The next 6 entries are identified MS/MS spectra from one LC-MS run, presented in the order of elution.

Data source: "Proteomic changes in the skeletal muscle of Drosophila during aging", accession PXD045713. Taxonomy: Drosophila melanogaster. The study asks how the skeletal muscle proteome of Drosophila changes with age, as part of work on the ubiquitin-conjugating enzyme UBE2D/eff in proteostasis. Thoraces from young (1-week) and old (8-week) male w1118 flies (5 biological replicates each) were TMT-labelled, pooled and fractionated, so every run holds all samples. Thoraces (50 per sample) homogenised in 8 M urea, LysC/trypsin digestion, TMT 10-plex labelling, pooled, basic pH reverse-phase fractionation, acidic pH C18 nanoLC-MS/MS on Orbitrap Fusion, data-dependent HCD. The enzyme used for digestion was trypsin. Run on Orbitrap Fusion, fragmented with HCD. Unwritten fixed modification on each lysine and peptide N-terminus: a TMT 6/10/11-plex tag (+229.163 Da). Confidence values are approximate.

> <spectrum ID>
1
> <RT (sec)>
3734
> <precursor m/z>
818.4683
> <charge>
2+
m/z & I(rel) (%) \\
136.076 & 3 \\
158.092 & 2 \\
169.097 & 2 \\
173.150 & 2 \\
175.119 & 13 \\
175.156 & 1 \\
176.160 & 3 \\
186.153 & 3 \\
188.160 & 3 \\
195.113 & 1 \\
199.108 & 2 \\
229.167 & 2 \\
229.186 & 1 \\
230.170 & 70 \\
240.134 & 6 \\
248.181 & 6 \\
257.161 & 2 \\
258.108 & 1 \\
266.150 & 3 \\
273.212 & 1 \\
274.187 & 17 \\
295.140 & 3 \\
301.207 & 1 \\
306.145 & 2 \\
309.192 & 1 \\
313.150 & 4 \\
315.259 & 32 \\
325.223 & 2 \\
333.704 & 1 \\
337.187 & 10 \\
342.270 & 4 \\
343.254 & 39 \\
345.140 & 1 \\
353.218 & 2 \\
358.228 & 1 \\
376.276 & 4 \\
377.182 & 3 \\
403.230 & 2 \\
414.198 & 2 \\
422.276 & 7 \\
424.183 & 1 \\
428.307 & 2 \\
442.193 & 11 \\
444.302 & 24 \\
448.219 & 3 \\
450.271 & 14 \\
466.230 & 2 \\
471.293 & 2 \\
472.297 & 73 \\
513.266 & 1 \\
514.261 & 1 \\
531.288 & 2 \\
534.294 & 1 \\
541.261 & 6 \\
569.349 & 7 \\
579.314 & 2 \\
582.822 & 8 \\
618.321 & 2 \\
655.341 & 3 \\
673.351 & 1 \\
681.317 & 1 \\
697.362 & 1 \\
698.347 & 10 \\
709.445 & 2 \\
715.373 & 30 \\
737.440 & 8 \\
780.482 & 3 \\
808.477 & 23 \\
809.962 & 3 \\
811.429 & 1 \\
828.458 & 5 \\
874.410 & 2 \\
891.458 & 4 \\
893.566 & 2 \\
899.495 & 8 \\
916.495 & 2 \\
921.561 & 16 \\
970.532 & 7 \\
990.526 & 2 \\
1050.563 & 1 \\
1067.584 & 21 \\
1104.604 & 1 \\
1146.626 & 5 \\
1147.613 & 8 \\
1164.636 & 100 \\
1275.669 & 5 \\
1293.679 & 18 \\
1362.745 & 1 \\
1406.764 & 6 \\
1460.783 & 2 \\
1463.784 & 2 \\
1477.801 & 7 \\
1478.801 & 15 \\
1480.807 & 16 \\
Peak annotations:
- y1-NH3+, 158.092
- internal-PA, 169.097
- y1+, 175.119
- internal-PP, 195.113
- cleaved tag, 230.170
- internal-PAA, 240.134
- y2-NH3+, 257.161
- internal-QE, 258.108
- internal-PPA, 266.150
- y2+, 274.187
- internal-PSQ-H2O, 295.140
- internal-PSQ, 313.150
- a1+, 315.259
- internal-PPAA, 337.187
- b1+, 343.254
- internal-SQE, 345.140
- internal-PAAI, 353.218
- y3+, 403.230
- internal-PSQE, 442.193
- a2+, 444.302
- internal-PPAAI, 450.271
- b2+, 472.297
- y4-NH3+, 514.261
- y4+, 531.288
- y10++, 534.294
- internal-PSQEV, 541.261
- b3+, 569.349
- y11++, 582.822
- y5+, 618.321
- y6-H2O+, 697.362
- y6-NH3+, 698.347
- a5+, 709.445
- y6+, 715.373
- b5+, 737.440
- a6+, 780.482
- b6+, 808.477
- y7-NH3+, 811.429
- y7+, 828.458
- a7+, 893.566
- y8+, 899.495
- b7+, 921.561
- y9+, 970.532
- y10-NH3+, 1050.563
- y10+, 1067.584
- y11-H2O+, 1146.626
- y11-NH3+, 1147.613
- y11+, 1164.636
- y12-H2O+, 1275.669
- y12+, 1293.679
- b11+, 1362.745
Likeliest peptide: IEPPAAIPSQEVR
Chance of being right: 99%
PTMs: only the fixed ones
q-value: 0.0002
Source protein: Anion exchange protein (Ndae1, Q8IPI3)
Organism: Drosophila melanogaster
Neutral mass: 1634.922 Da
Order not shown by the fragments: none

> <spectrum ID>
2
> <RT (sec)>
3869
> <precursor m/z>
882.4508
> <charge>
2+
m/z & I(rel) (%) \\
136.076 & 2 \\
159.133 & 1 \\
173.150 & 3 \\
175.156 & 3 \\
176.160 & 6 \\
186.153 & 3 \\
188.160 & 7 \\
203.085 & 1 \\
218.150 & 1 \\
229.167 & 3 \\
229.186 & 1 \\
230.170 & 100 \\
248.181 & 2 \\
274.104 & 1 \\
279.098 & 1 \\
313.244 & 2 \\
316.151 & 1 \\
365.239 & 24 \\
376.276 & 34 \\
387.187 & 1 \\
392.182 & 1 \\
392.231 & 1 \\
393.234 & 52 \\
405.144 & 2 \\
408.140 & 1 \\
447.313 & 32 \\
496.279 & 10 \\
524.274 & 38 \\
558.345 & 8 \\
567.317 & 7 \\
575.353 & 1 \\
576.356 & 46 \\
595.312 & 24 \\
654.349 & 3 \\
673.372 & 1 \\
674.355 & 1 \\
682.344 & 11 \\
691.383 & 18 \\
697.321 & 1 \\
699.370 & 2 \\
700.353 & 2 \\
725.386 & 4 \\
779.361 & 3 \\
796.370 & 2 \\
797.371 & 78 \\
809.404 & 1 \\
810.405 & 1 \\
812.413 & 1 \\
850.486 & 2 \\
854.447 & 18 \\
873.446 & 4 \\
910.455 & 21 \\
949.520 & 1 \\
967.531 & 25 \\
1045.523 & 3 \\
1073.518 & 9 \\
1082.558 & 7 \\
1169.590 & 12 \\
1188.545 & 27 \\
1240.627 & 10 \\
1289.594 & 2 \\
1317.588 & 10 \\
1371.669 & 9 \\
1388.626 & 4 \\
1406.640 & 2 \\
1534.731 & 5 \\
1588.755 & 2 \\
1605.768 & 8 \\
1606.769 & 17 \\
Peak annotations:
- imm Y, 136.076
- internal-MA, 203.085
- cleaved tag, 230.170
- internal-ASD, 274.104
- internal-YD, 279.098
- internal-SDL, 316.151
- a1+, 365.239
- y1+, 376.276
- internal-ASDL, 387.187
- internal-DLY, 392.182
- b1+, 393.234
- internal-MASD, 405.144
- internal-YDE, 408.140
- y2+, 447.313
- a2+, 496.279
- b2+, 524.274
- y3-H2O+, 558.345
- a3+, 567.317
- y3+, 576.356
- b3+, 595.312
- a4+, 654.349
- y4-H2O+, 673.372
- y4-NH3+, 674.355
- b4+, 682.344
- y4+, 691.383
- b5-H2O+, 779.361
- b5+, 797.371
- y5+, 854.447
- precursor-H2O++, 873.446
- b6+, 910.455
- y6-H2O+, 949.520
- y6+, 967.531
- a7+, 1045.523
- b7+, 1073.518
- y7+, 1082.558
- y8+, 1169.590
- b8+, 1188.545
- y9+, 1240.627
- a9+, 1289.594
- b9+, 1317.588
- y10+, 1371.669
- b10+, 1388.626
Likeliest peptide: YMASDLYDEAK
Chance of being right: 99%
PTMs: only the fixed ones
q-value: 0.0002
Source protein: MICOS complex subunit (Mic26-27, Q9VEY5)
Organism: Drosophila melanogaster
Neutral mass: 1762.887 Da
Order not shown by the fragments: none

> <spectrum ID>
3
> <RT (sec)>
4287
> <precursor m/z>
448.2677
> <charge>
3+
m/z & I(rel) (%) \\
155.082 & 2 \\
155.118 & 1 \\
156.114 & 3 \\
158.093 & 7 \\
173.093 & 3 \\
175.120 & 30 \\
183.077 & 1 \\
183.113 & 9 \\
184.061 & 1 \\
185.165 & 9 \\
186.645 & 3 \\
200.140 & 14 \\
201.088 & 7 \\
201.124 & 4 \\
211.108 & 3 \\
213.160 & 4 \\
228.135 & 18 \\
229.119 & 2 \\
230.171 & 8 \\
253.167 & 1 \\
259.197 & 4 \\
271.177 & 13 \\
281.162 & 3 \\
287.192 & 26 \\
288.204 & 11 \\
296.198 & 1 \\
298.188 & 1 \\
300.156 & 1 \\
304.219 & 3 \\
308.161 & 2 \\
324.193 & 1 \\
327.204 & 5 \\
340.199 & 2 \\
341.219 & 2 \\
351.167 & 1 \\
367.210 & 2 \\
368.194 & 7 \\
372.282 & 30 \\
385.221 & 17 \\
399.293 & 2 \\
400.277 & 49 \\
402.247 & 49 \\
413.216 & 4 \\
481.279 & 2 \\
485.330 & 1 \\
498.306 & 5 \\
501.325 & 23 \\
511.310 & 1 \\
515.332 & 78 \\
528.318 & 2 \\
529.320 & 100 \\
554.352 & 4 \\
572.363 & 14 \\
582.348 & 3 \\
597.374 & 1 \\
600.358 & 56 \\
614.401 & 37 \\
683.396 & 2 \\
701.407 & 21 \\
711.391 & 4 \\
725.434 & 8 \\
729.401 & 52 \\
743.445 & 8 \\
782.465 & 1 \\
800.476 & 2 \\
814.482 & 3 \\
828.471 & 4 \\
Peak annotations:
- y1-NH3+, 158.093
- internal-EA-CO, 173.093
- y1+, 175.120
- internal-EA-H2O, 183.077
- internal-VI-CO, 185.165
- internal-IN-CO, 200.140
- internal-EA, 201.088
- internal-EV-CO, 201.124
- internal-EV-H2O, 211.108
- internal-VI, 213.160
- internal-IN, 228.135
- internal-EV, 229.119
- cleaved tag, 230.171
- a1+, 259.197
- y2-NH3+, 271.177
- b1+, 287.192
- y2+, 288.204
- internal-AEV, 300.156
- internal-VIN, 327.204
- internal-INL, 341.219
- a2+, 372.282
- y3-NH3+, 385.221
- b2+, 400.277
- y3+, 402.247
- y4-NH3+, 498.306
- a3+, 501.325
- b3-H2O+, 511.310
- y4+, 515.332
- b3+, 529.320
- a4+, 572.363
- b4-H2O+, 582.348
- y5-NH3+, 597.374
- b4+, 600.358
- y5+, 614.401
- a5+, 701.407
- b5-H2O+, 711.391
- y6-H2O+, 725.434
- b5+, 729.401
- y6+, 743.445
- a6+, 800.476
- y7+, 814.482
- b6+, 828.471
Likeliest peptide: GIEAEVINLR
Chance of being right: 99%
PTMs: only the fixed ones
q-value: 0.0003
Source protein: Pyruvate dehydrogenase E1 component subunit beta, mitochondrial (Pdhb, Q7K5K3)
Organism: Drosophila melanogaster
Neutral mass: 1341.781 Da
Order not shown by the fragments: none

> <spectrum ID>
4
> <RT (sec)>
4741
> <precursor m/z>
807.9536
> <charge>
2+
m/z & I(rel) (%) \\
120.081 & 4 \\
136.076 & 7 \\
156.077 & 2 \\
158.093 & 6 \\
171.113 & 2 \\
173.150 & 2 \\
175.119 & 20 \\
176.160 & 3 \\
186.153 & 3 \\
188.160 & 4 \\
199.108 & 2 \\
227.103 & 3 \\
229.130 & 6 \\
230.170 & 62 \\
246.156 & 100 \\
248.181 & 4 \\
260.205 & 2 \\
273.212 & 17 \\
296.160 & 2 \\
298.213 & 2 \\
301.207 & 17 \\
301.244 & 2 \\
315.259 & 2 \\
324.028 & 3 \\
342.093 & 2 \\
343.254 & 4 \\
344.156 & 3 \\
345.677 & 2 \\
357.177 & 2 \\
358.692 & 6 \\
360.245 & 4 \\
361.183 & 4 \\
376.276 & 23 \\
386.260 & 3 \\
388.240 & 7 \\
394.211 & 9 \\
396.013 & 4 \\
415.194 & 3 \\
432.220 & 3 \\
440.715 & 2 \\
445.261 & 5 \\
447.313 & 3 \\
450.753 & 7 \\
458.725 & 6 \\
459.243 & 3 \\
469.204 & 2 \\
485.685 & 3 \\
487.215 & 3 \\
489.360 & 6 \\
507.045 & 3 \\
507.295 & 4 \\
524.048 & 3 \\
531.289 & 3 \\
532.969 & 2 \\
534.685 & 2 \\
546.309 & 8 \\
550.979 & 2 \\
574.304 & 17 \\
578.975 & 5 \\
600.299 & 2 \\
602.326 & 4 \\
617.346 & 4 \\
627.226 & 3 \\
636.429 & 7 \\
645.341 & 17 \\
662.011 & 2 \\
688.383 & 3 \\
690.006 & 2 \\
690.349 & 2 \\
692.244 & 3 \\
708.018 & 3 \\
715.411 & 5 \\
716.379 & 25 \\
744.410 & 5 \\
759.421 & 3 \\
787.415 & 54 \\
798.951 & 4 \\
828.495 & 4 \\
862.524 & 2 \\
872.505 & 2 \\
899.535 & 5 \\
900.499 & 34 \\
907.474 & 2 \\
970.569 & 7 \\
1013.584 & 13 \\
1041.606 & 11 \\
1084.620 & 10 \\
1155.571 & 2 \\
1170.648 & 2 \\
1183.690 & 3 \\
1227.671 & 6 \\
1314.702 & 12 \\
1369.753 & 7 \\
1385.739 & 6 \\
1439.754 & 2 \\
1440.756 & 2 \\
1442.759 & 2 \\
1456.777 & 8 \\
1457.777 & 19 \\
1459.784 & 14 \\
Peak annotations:
- y1-NH3+, 158.093
- internal-AV, 171.113
- y1+, 175.119
- y2-NH3+, 229.130
- cleaved tag, 230.170
- y2+, 246.156
- a1+, 273.212
- internal-AII, 298.213
- b1+, 301.207
- y3-NH3+, 344.156
- internal-AVAD, 357.177
- a2+, 360.245
- y3+, 361.183
- b2+, 388.240
- y4-NH3+, 415.194
- y4+, 432.220
- b3+, 445.261
- y5+, 531.289
- a4+, 546.309
- b4+, 574.304
- y6+, 602.326
- a5+, 617.346
- b5+, 645.341
- a6+, 688.383
- y7+, 715.411
- b6+, 716.379
- a7+, 759.421
- b7+, 787.415
- precursor-H2O++, 798.951
- y8+, 828.495
- a8+, 872.505
- y9+, 899.535
- b8+, 900.499
- y10+, 970.569
- b9+, 1013.584
- y11+, 1041.606
- b10+, 1084.620
- y12+, 1170.648
- b11+, 1183.690
- y13+, 1227.671
- y14+, 1314.702
- b13+, 1369.753
Likeliest peptide: ASGEAAAIIAVADAR
Chance of being right: 99%
PTMs: only the fixed ones
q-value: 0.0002
Source protein: SD03319p (Stoml2, Q8T3K9)
Organism: Drosophila melanogaster
Neutral mass: 1613.893 Da
Order not shown by the fragments: none

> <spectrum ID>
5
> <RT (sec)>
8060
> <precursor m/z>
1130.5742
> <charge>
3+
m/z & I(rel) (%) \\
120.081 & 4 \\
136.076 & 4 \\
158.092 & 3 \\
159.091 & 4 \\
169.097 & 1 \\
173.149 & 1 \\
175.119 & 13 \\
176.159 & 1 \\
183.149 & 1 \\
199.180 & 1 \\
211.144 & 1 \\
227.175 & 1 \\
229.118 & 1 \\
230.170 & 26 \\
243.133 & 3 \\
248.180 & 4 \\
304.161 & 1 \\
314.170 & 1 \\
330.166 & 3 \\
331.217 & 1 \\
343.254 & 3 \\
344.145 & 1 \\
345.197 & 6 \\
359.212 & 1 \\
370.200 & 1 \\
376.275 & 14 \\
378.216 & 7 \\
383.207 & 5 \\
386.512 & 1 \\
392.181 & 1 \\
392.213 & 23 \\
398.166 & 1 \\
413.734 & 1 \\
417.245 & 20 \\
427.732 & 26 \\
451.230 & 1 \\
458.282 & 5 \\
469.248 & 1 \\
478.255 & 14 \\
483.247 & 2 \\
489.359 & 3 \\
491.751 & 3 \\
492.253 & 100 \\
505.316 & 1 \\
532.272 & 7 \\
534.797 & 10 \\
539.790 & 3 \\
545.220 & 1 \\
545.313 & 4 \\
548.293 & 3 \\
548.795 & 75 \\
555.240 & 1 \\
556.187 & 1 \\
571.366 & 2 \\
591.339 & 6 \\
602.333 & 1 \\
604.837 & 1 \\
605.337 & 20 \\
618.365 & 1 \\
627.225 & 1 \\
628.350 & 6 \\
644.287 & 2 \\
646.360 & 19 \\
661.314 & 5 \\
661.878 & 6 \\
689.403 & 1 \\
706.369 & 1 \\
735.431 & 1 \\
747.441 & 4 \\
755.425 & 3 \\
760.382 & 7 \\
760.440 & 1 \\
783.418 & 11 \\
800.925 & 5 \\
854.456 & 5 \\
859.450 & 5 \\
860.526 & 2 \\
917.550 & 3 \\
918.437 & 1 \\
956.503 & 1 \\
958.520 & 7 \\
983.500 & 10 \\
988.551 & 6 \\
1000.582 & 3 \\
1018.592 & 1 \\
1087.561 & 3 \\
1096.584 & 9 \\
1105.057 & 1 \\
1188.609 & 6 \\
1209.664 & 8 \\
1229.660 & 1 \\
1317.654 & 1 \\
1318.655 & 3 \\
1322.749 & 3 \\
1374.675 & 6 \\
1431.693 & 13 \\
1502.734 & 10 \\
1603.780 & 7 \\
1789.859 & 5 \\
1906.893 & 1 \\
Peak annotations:
- imm Y, 136.076
- y1-NH3+, 158.092
- imm W, 159.091
- y1+, 175.119
- internal-LL-CO, 199.180
- internal-LL, 227.175
- internal-EV, 229.118
- cleaved tag, 230.170
- internal-EL, 243.133
- y2+, 304.161
- internal-AEL, 314.170
- internal-TEV, 330.166
- internal-VED, 344.145
- b1+, 345.197
- b5-H2O++, 383.207
- internal-IYD, 392.181
- b5++, 392.213
- y3+, 417.245
- b6++, 427.732
- internal-HAEL, 451.230
- b2+, 458.282
- b7-H2O++, 483.247
- b7++, 492.253
- y4+, 532.272
- b8-H2O++, 539.790
- b3+, 545.313
- b8++, 548.795
- b9++, 605.337
- a4+, 618.365
- b4-H2O+, 628.350
- y5-NH3+, 644.287
- b4+, 646.360
- y5+, 661.314
- b10++, 661.878
- a5+, 755.425
- y6+, 760.382
- b5+, 783.418
- b12++, 800.925
- b6+, 854.456
- y7+, 859.450
- y8+, 958.520
- b7+, 983.500
- y9+, 1087.561
- b8+, 1096.584
- y10+, 1188.609
- b9+, 1209.664
- y11+, 1317.654
- b10+, 1322.749
- y12+, 1374.675
- y13+, 1431.693
- y14+, 1502.734
- y15+, 1603.780
- y16+, 1789.859
Likeliest peptide: DISTHAELLIYDWTAGGETEVVVEDIER
Chance of being right: 99%
PTMs: only the fixed ones
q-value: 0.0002
Source protein: NADH dehydrogenase [ubiquinone] 1 alpha subcomplex subunit 10, mitochondrial (ND-42, P91929)
Organism: Drosophila melanogaster
Neutral mass: 3388.701 Da
Order not shown by the fragments: Y11-D12

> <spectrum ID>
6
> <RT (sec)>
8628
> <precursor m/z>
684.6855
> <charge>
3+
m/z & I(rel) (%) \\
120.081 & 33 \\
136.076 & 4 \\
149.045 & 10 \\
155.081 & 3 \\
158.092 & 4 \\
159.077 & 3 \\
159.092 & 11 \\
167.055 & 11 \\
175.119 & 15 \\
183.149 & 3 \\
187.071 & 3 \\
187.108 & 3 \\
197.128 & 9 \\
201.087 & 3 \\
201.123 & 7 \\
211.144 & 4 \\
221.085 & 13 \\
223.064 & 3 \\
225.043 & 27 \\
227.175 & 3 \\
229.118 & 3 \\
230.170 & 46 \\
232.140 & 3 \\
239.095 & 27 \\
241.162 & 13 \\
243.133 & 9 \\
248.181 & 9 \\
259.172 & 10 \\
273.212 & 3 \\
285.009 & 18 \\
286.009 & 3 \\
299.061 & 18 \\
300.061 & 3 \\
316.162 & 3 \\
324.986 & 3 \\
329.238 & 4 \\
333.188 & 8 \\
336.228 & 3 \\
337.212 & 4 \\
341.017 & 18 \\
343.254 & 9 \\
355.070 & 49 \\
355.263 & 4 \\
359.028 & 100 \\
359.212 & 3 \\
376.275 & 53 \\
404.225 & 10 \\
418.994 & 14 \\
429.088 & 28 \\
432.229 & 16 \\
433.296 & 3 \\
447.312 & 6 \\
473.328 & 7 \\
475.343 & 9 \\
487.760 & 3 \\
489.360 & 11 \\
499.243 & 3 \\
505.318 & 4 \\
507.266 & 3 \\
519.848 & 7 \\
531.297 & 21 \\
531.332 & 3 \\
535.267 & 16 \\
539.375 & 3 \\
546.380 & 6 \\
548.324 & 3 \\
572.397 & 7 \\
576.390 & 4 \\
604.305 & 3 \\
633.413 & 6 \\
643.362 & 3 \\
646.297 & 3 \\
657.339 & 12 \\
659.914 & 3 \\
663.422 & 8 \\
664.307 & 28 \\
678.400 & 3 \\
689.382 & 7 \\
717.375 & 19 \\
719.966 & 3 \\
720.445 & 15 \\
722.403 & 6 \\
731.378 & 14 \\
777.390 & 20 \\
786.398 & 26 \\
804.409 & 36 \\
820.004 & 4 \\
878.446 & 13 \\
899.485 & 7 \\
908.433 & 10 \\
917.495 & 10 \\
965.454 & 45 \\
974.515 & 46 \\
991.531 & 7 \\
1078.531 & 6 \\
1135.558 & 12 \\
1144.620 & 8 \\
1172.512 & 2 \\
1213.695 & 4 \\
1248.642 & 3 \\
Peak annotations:
- y1-NH3+, 158.092
- imm W, 159.092
- y1+, 175.119
- cleaved tag, 230.170
- y2+, 232.140
- y3-NH3+, 316.162
- y3+, 333.188
- y4+, 404.225
- b2+, 432.229
- b3+, 531.297
- y5+, 535.267
- y6-H2O+, 646.297
- y6+, 664.307
- a4+, 689.382
- b4+, 717.375
- y7+, 777.390
- b5-H2O+, 786.398
- b5+, 804.409
- b6-H2O+, 899.485
- y8+, 908.433
- b6+, 917.495
- y9+, 965.454
- b7+, 974.515
- y10+, 1078.531
- y11+, 1135.558
- b9+, 1144.620
- y12+, 1248.642
Likeliest peptide: SDVWSLGIGMIEMATGR
Chance of being right: 99%
PTMs: only the fixed ones
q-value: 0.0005
Source protein: mitogen-activated protein kinase kinase (lic, Q9U983)
Organism: Drosophila melanogaster
Neutral mass: 2051.035 Da
Order not shown by the fragments: S1-D2